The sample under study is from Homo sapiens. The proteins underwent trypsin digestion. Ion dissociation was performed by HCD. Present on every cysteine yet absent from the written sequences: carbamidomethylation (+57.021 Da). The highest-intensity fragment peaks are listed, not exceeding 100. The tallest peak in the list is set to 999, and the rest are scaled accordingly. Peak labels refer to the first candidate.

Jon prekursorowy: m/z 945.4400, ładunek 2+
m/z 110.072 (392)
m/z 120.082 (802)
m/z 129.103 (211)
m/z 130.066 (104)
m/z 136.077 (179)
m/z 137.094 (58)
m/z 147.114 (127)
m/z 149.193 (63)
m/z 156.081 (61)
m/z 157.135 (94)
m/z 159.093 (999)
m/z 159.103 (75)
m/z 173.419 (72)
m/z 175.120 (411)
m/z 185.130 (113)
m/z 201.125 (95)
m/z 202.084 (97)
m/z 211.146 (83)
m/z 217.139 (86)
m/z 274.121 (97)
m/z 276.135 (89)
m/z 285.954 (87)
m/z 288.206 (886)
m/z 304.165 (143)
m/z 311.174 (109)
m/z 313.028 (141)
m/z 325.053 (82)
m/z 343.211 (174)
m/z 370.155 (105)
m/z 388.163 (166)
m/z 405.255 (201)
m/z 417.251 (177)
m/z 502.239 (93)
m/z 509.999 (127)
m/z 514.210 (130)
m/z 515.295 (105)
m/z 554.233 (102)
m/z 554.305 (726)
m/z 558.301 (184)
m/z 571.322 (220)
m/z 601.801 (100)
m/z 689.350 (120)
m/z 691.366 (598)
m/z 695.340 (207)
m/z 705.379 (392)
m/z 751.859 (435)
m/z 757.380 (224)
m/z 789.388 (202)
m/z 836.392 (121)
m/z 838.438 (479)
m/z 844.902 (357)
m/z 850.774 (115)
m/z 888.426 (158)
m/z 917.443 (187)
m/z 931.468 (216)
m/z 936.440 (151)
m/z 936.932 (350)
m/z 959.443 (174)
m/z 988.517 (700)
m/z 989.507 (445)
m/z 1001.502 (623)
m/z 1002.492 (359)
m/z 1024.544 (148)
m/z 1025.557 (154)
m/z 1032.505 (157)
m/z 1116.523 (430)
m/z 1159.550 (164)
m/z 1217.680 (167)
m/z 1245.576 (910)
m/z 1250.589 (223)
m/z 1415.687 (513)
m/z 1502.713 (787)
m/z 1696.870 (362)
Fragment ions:
175.120  y_1
304.165  y_2
417.251  y_3
554.305  y_4
691.366  y_5
838.438  y_6
1001.502  y_7
1116.523  y_8
1245.576  y_9
1415.687  y_11
1502.713  y_12
751.859  y_12²⁺
844.902  y_13²⁺
888.426  y_14²⁺
202.084  b_2
388.163  b_3
836.392  y_13-NH3²⁺
370.155  b_3-H2O
514.210  b_5-H2O
936.440  precursor-H2O²⁺
936.932  precursor-NH3²⁺
274.121  int SW
110.072  imm H
120.082  imm F
136.077  imm Y
159.093  imm W
Proposed sequence: NSWSGIEDYFHHLER
Probability correct: 0.99
Modified residues: none; Chemical formula: C85H116N24O26; Error: +8.6 ppm; Intensity explained: 54%; Neutral mass: 1888.865 Da; Order not fixed by the main ion series: G5-I6